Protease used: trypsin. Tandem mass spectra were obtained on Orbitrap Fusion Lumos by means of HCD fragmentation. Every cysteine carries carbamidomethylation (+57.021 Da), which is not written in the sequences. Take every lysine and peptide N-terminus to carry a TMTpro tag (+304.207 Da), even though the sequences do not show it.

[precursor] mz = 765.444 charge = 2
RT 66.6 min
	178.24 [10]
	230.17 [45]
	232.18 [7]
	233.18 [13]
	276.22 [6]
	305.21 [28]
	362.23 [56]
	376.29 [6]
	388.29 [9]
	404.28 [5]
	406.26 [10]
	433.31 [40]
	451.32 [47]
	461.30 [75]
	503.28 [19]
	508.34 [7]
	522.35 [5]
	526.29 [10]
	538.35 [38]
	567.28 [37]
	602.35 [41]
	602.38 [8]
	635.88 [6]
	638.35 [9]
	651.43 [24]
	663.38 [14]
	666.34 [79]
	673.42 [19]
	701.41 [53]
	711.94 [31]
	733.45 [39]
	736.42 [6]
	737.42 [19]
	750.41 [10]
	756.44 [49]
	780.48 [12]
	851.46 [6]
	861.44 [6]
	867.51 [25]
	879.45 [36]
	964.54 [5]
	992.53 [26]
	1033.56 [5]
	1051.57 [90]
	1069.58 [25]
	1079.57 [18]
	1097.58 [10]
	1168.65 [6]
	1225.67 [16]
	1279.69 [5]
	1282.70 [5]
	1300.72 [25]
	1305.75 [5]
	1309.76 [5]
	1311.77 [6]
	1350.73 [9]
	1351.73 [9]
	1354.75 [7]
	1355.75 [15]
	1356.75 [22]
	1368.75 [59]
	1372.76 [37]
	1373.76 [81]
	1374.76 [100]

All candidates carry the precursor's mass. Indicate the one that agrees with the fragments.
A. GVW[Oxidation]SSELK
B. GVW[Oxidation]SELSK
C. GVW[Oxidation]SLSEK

Answer: B
The number of matched b and y ions is 10 for A, 14 for B and 10 for C.

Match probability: 90%
Assignments: 451.32 is y1; 538.35 is y2; 651.43 is y3; 780.48 is y4; 867.51 is y5; 1069.58 is y6; 1168.65 is y7; 362.23 is b1; 461.30 is b2; 663.38 is b3; 750.41 is b4; 879.45 is b5; 992.53 is b6; 1079.57 is b7; 1051.57 is y6-H2O; 526.29 is y6-H2O²⁺; 861.44 is b5-H2O; 433.31 is a2; 851.46 is a5; 964.54 is a6; 756.44 is prec-H2O²⁺; 305.21 is intact tag